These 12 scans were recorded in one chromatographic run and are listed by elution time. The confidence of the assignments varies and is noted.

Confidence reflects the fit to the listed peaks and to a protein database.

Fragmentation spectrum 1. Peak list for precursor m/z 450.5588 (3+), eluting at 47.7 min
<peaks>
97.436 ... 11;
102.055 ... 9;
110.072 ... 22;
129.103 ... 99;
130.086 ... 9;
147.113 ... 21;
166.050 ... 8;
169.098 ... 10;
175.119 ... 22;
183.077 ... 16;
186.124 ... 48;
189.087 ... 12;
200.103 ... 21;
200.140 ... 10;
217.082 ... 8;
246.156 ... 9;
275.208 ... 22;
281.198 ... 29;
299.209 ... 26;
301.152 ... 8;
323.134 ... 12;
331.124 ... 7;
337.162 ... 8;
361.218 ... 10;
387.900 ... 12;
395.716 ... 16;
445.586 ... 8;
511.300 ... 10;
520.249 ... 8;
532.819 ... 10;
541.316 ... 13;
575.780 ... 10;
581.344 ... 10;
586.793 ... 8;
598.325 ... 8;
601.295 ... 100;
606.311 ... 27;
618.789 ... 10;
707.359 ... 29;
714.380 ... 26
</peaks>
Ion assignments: 147.11 is y1 +K; 275.21 is y2 +K; 606.31 is y5 +SED; 707.36 is y6 +T; 575.78 is y10(2+); 200.10 is b2 +AQ; 129.10 is y1-H2O; 130.09 is y1-NH3; 183.08 is b2-NH3; 331.12 is internal DTN; 102.06 is E immonium
Leading candidate: AQDTNLTSEDKK
Confidence in the match: very likely, 90%
Chemical formula: C54H92N16O24; Explained intensity: 35%; Order not shown by the fragments: A1-Q2, D3-L6, S8-D10

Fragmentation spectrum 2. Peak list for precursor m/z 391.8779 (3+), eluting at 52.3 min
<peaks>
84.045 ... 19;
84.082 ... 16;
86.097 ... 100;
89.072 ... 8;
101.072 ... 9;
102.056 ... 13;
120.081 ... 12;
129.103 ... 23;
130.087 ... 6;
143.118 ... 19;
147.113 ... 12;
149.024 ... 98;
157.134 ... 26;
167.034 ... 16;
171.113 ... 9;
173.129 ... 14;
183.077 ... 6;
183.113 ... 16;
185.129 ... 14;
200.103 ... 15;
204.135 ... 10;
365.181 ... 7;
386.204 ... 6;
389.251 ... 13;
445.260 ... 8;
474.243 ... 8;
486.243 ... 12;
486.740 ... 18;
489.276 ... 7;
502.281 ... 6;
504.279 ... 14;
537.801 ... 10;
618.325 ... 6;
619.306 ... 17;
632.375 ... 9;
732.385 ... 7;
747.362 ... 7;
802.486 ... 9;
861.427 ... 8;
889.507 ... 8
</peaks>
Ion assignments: 147.11 is y1 +K; 204.14 is y2 +G; 389.25 is y4 +GK; 504.28 is y5 +D; 619.31 is y6 +D; 732.39 is y7 +L; 861.43 is y8 +E; 185.13 is b2 +LA; 129.10 is y1-H2O; 130.09 is y1-NH3; 486.24 is y9-H2O(2+); 486.74 is y9-NH3(2+); 157.13 is a2; 386.20 is precursor-NH3(3+); 200.10 is internal AQ; 84.05 is E-H2O immonium; 84.08 is K-NH3 immonium; 86.10 is L/I immonium; 101.07 is Q immonium; 102.06 is E immonium
Leading candidate: LAQELDDGKGK
Confidence in the match: near certain, 99%
Chemical formula: C49H84N14O19; Explained intensity: 56%; Order not shown by the fragments: L1-A2, G8-K9

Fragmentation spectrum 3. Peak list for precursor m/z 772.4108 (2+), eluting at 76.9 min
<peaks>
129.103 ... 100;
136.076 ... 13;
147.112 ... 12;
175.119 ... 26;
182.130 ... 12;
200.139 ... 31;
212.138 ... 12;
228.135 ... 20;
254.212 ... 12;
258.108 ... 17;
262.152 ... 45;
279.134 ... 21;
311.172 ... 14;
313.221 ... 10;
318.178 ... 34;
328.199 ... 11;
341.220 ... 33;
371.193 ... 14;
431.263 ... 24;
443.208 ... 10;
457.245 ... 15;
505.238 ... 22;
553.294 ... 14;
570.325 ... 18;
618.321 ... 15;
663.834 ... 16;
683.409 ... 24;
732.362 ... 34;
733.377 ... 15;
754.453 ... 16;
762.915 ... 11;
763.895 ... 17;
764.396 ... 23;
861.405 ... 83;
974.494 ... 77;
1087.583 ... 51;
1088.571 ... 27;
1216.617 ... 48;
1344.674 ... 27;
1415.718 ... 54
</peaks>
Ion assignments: 175.12 is y1 +R; 262.15 is y2 +S; 505.24 is y4 +NE; 618.32 is y5 +I; 732.36 is y6 +N; 861.41 is y7 +E; 974.49 is y8 +I; 1087.58 is y9 +L; 1216.62 is y10 +E; 1344.67 is y11 +Q; 1415.72 is y12 +A; 200.14 is b2 +KA; 328.20 is b3 +Q; 457.25 is b4 +E; 570.33 is b5 +L; 683.41 is b6 +I; 663.83 is y11-H2O(2+); 182.13 is b2-H2O; 311.17 is b3-NH3; 553.29 is b5-NH3; 763.90 is precursor-NH3(2+); 228.14 is internal NI; 258.11 is internal QE; 371.19 is internal QEL; 764.40 is precursor-NH3(2+) isotope
Leading candidate: KAQELIENINESR
Confidence in the match: near certain, 99%
Chemical formula: C64H110N20O24; Explained intensity: 67%; Order not shown by the fragments: N10-E11

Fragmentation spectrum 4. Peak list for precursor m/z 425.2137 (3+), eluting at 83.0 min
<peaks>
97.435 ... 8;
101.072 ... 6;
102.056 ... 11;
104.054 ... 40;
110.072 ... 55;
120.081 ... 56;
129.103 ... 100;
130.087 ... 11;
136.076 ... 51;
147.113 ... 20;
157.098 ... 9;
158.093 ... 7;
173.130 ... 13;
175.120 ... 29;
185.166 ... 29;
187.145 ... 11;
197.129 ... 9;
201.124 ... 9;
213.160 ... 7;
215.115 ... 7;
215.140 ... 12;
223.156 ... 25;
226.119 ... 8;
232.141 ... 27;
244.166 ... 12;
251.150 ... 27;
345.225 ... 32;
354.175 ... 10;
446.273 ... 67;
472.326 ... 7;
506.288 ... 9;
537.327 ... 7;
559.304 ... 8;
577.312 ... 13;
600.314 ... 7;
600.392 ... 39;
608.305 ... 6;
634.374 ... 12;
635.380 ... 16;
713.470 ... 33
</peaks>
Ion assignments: 175.12 is y1 +R; 232.14 is y2 +G; 345.23 is y3 +L; 446.27 is y4 +T; 577.31 is y5 +M; 158.09 is y1-NH3; 215.12 is y2-NH3; 559.30 is y5-H2O; 102.06 is E immonium; 104.05 is M immonium; 120.08 is F immonium; 136.08 is Y immonium
Leading candidate: FKEEYMTLGR
Confidence in the match: near certain, 99%
Chemical formula: C57H88N14O17S; Explained intensity: 40%; Order not shown by the fragments: F1-Y5

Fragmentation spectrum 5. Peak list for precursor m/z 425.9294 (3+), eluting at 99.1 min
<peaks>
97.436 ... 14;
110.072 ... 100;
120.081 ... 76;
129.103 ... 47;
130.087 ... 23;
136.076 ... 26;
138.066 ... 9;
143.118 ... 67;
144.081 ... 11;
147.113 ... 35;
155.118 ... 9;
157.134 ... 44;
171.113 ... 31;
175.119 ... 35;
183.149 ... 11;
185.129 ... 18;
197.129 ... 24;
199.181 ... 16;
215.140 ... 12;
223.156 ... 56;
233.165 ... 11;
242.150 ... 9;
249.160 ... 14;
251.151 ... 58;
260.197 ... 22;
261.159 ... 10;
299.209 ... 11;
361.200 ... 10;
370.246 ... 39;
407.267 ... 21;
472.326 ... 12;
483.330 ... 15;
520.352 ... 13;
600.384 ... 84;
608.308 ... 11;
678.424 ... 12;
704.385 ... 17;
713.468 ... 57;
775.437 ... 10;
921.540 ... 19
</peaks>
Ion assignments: 147.11 is y1 +K; 260.20 is y2 +L; 407.27 is y3 +F; 520.35 is y4 +L; 678.42 is y6 +GT; 299.21 is b3 +KAV; 370.25 is b4 +A; 483.33 is b5 +L; 129.10 is y1-H2O; 130.09 is y1-NH3; 775.44 is y7-H2O; 233.17 is b5-H2O(2+); 242.15 is internal AVA; 120.08 is F immonium
Leading candidate: KAVALDGTLFLK
Confidence in the match: near certain, 99%
Chemical formula: C60H102N14O16; Explained intensity: 31%; Order not shown by the fragments: K1-V3, G7-T8

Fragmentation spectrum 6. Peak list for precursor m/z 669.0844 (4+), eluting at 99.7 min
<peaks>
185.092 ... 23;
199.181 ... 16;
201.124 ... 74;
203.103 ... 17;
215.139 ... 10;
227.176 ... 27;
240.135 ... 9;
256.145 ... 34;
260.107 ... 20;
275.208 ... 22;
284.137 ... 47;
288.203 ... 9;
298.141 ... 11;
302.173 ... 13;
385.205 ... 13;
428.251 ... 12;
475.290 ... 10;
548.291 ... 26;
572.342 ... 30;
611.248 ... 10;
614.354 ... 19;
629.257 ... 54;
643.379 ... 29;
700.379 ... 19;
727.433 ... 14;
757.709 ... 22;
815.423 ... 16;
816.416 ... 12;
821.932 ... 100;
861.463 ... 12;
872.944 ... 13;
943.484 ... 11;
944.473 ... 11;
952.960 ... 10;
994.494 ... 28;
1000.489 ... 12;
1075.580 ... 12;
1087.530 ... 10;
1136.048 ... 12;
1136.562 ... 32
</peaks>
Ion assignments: 275.21 is y2 +KK; 475.29 is y4 +AE; 572.34 is y5 +P; 643.38 is y6 +A; 815.42 is y8 +GD; 943.48 is y9 +Q; 821.93 is y15(2+); 548.29 is y15(3+); 994.49 is y18(2+) +TED; 1087.53 is y19(2+) +W; 1136.05 is y20(2+) +P; 757.71 is y20(3+); 201.12 is b2 +TV; 302.17 is b3 +T; 385.21 is b4-H2O; 185.09 is internal TT-H2O; 203.10 is internal TT; 240.14 is internal APA; 256.15 is internal PW-CO; 284.14 is internal PW; 298.14 is internal PAE; 629.26 is internal PWTED; 700.38 is internal PRLFAD
Leading candidate: TVTTPWTEDPRLFADQGDAPAEKK
Confidence in the match: near certain, 99%
Chemical formula: C118H181N31O40; Explained intensity: 72%; Order not shown by the fragments: T1-V2, T7-D9, P10-D15, G17-D18, A21-E22

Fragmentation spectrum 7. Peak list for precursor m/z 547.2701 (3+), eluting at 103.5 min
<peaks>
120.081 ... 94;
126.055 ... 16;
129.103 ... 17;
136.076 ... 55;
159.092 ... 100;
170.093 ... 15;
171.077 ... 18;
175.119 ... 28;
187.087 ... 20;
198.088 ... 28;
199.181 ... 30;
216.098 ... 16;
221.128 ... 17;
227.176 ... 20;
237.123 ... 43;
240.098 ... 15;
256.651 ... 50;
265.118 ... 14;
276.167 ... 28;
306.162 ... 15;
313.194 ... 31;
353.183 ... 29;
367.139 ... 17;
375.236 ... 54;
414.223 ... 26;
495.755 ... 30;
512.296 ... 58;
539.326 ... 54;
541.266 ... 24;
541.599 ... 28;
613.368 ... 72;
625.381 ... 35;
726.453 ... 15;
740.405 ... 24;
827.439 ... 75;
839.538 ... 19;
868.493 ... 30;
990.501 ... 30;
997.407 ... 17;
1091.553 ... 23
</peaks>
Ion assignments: 175.12 is y1 +R; 276.17 is y2 +T; 375.24 is y3 +V; 512.30 is y4 +H; 256.65 is y4(2+); 625.38 is y5 +L; 313.19 is y5(2+); 740.41 is y6 +D; 827.44 is y7 +S; 414.22 is y7(2+); 990.50 is y8 +Y; 495.76 is y8(2+); 1091.55 is y9 +T; 216.10 is b2 +QS; 198.09 is b2-H2O; 997.41 is b8-H2O; 541.27 is precursor-H2O(3+); 237.12 is internal TY-CO; 265.12 is internal TY; 120.08 is F immonium; 136.08 is Y immonium; 159.09 is W immonium; 541.60 is precursor-H2O(3+) isotope
Leading candidate: QSWFTYSDLHVTR
Confidence in the match: near certain, 99%
Chemical formula: C75H106N20O22; Explained intensity: 68%; Order not shown by the fragments: Q1-S2, W3-F4

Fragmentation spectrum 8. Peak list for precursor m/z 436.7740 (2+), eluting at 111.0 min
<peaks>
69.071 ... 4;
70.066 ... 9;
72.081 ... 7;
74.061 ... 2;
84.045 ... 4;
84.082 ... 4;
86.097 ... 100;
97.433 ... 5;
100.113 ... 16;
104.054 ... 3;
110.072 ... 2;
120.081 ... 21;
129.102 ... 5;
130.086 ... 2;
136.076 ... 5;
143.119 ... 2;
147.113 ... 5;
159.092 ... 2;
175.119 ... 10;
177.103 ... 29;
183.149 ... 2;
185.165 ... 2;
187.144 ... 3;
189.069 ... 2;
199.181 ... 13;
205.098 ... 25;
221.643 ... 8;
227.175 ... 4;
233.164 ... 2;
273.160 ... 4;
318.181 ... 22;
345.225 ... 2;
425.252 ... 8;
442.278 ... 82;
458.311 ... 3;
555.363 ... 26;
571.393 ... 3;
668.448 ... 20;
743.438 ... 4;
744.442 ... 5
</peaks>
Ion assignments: 175.12 is y1 +R; 345.23 is y3 +GL; 442.28 is y4 +P; 221.64 is y4(2+); 555.36 is y5 +I; 668.45 is y6 +I; 205.10 is b2 +GF; 318.18 is b3 +I; 425.25 is y4-NH3; 177.10 is a2; 199.18 is internal II-CO; 227.18 is internal II; 70.07 is P immonium; 86.10 is L/I immonium; 120.08 is F immonium
Leading candidate: GFIIPGLR
Confidence in the match: near certain, 99%
Chemical formula: C42H69N11O9; Explained intensity: 79%; Order not shown by the fragments: G1-F2, G6-L7

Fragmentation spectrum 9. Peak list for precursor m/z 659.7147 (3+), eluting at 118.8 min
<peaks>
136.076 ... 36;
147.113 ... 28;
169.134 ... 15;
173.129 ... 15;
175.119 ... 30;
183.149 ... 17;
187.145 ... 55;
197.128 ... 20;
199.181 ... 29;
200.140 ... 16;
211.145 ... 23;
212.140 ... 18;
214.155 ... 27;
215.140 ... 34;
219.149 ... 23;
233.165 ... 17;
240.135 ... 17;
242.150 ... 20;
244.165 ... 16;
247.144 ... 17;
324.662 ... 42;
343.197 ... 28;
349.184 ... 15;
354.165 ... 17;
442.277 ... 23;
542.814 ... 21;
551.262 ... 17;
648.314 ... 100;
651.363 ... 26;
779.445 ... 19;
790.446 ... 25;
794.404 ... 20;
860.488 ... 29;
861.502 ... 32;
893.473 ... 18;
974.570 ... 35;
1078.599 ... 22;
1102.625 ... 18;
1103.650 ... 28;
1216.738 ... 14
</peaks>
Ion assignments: 175.12 is y1 +R; 551.26 is y5; 648.31 is y6 +P; 324.66 is y6(2+); 211.15 is b2 +LP; 1103.65 is b10; 1216.74 is b11 +L; 183.15 is a2
Leading candidate: LPLLLTHESVLLPGSTMR
Confidence in the match: very likely, 90%
Chemical formula: C89H153N23O25S; Explained intensity: 27%; Order not shown by the fragments: L1-P2, L3-V10, G14-M17

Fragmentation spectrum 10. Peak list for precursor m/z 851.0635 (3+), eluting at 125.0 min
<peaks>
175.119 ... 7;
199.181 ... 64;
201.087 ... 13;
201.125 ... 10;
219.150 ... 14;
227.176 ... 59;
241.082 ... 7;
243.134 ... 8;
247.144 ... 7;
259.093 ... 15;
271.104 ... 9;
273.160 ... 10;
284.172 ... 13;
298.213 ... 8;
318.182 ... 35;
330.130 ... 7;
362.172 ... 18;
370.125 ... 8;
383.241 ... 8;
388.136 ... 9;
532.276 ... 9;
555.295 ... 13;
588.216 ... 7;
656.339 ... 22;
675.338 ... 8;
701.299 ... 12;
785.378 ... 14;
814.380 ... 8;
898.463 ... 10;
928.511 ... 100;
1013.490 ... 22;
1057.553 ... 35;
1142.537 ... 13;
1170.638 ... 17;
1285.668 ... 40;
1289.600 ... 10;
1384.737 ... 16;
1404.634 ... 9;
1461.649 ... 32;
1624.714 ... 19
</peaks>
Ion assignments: 284.17 is y2 +HK; 383.24 is y3 +V; 555.30 is y5 +GD; 656.34 is y6 +T; 785.38 is y7 +E; 898.46 is y8 +L; 1013.49 is y9 +D; 1142.54 is y10 +E; 1289.60 is y11 +F; 1404.63 is y12 +D; 1461.65 is y13 +G; 1624.71 is y14 +Y; 227.18 is b2 +IL; 298.21 is b3 +A; 814.38 is b7; 199.18 is a2; 201.09 is internal AE; 241.08 is internal EE-H2O; 243.13 is internal EL; 259.09 is internal EE; 330.13 is internal AEE; 370.13 is internal EEE-H2O; 388.14 is internal EEE
Leading candidate: ILAEEEELYGDFEDLETGDVHK
Confidence in the match: near certain, 99%
Chemical formula: C112H167N25O43; Explained intensity: 53%; Order not shown by the fragments: G18-D19, H21-K22

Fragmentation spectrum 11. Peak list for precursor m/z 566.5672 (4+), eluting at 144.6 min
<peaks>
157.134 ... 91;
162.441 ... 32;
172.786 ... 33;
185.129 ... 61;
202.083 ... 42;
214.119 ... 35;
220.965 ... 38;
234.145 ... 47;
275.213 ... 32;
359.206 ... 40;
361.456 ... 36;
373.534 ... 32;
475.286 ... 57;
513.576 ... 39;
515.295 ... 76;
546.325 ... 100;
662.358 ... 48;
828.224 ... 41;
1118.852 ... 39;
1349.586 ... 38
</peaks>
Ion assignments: 234.15 is y2 +SK; 475.29 is y5 +AAV; 546.33 is y6 +A; 185.13 is b2 +AL; 157.13 is a2; 214.12 is internal GGV
Leading candidate: ALFDPVSFSKDLLAGGVAAAVSK
Confidence in the match: toss-up, 60%

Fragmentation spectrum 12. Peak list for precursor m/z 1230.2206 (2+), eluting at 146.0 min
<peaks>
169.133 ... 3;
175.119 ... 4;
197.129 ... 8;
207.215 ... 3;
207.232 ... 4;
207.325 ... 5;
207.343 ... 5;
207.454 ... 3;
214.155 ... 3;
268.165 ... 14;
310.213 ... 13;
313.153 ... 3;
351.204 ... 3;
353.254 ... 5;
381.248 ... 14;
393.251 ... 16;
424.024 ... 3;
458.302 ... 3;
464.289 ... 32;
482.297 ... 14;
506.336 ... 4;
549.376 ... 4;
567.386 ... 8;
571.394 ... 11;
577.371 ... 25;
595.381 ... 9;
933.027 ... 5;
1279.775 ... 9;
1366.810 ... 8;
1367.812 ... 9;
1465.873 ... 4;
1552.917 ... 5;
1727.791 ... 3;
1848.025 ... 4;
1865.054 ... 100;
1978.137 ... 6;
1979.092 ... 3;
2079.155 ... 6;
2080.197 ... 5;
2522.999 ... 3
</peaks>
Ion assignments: 175.12 is y1 +R; 571.39 is y5; 1279.78 is y12; 1366.81 is y13 +S; 1465.87 is y14 +V; 1552.92 is y15 +S; 1865.05 is y18 +PQS; 933.03 is y18(2+); 1978.14 is y19 +I; 268.17 is b3 +APV; 381.25 is b4 +I; 482.30 is b5 +T; 595.38 is b6 +I; 1848.03 is y18-NH3; 464.29 is b5-H2O; 577.37 is b6-H2O; 353.25 is a4; 567.39 is a6; 169.13 is internal PV-CO; 197.13 is internal PV; 310.21 is internal PVI; 313.15 is internal PQS; 1367.81 is y13 isotope
Leading candidate: APVITIPQSSVSPNVVIADLGLIR
Confidence in the match: very likely, 90%
Chemical formula: C111H191N29O33; Explained intensity: 80%; Order not shown by the fragments: A1-V3, P7-S9, P13-D19, L20-I23

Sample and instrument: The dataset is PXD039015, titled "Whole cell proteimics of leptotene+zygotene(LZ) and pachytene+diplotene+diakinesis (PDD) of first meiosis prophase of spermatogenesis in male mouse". Species: Mus musculus. The digest was prepared with trypsin. For these measurements the instrument was Q Exactive Plus and fragmentation was done by HCD.